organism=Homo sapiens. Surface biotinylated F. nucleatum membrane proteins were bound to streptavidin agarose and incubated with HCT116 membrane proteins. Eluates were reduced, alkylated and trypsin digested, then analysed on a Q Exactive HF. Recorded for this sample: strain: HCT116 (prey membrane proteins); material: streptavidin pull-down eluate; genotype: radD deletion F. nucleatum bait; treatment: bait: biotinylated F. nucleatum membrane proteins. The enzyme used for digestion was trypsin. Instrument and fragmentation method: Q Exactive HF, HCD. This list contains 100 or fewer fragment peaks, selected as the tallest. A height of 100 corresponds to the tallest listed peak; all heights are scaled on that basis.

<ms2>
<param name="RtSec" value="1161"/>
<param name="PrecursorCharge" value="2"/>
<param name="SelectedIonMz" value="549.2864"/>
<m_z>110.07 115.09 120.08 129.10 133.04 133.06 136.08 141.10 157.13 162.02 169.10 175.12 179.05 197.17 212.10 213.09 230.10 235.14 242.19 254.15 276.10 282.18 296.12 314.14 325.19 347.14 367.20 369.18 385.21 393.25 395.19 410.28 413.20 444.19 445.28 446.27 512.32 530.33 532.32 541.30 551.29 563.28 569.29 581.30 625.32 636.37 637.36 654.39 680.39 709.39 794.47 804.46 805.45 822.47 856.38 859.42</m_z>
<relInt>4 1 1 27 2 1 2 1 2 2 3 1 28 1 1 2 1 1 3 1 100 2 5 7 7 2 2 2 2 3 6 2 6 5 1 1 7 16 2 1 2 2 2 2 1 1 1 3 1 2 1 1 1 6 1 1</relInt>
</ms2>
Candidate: LKPDTVPAPC(+57.02) (0.98)
Mods: carbamidomethylation on C10; Molecular formula: C48H80N12O15S; Theoretical neutral mass: 1096.5587 Da; Mass error: -0.4 ppm; Explained intensity: 61%; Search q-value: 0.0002; Taxon: Homo sapiens; Precursor neutral mass: 1096.558 Da; Peptide ends: one end was not made by the enzyme
Fragment matches: 276.10 (y2); 179.05 (y1); 314.14 (int(PDT)); 822.47 (b8); 413.20 (int(PDTV)); 444.19 (y4); 296.12 (int(PDT-H2O)); 242.19 (b2); 654.39 (b6); 169.10 (int(PA)); 581.30 (int(PDTVPA)); 133.04 (imm C(cam)); 213.09 (int(PD)); 347.14 (y3); 804.46 (b8-H2O); 636.37 (b6-H2O); 141.10 (int(PA-CO)); 805.45 (b8-NH3); 856.38 (y8)